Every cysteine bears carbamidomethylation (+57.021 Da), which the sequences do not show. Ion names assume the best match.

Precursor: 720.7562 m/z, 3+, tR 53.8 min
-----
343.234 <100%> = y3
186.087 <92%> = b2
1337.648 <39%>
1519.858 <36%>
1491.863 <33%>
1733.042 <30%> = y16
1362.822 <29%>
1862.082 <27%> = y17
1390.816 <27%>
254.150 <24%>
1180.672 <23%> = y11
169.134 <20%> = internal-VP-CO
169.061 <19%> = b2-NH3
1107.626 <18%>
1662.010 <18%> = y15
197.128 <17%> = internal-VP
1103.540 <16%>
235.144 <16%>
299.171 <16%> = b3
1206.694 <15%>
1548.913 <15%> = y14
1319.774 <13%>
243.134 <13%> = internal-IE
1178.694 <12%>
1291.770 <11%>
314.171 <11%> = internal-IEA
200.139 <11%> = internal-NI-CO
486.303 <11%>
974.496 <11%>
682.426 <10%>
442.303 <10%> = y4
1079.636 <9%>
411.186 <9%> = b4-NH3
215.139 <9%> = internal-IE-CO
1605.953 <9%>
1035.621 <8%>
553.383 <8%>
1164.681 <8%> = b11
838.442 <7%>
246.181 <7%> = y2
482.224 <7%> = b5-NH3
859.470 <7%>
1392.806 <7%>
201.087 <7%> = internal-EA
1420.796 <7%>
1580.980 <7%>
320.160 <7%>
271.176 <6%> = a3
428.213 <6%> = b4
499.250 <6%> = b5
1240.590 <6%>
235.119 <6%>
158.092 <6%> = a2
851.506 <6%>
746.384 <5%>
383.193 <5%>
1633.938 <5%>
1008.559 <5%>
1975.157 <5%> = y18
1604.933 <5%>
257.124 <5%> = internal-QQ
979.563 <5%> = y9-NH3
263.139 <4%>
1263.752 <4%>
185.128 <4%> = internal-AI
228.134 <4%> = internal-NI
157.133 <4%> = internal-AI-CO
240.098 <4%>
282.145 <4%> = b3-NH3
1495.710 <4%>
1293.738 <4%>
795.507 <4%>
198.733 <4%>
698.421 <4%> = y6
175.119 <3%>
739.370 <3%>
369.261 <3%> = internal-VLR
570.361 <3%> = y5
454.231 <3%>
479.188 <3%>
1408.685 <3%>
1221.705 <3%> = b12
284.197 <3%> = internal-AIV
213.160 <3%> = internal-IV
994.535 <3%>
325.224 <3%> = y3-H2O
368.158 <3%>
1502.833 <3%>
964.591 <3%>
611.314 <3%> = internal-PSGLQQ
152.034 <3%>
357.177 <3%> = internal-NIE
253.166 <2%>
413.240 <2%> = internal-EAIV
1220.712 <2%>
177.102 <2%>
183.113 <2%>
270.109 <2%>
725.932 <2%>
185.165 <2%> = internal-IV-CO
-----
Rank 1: ANIEAIVLRPSGLQQQVPVK
Probability correct: 0.99
Calculated mass: 2159.2426 Da | Share of listed intensity explained: 52% | Neutral mass: 2159.247 Da

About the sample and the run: The sample derives from Schistosoma mansoni. Recorded for this sample: material: esophageal fragment; time: adult, 45 days after mouse infection. The protein sample was treated with trypsin for digestion.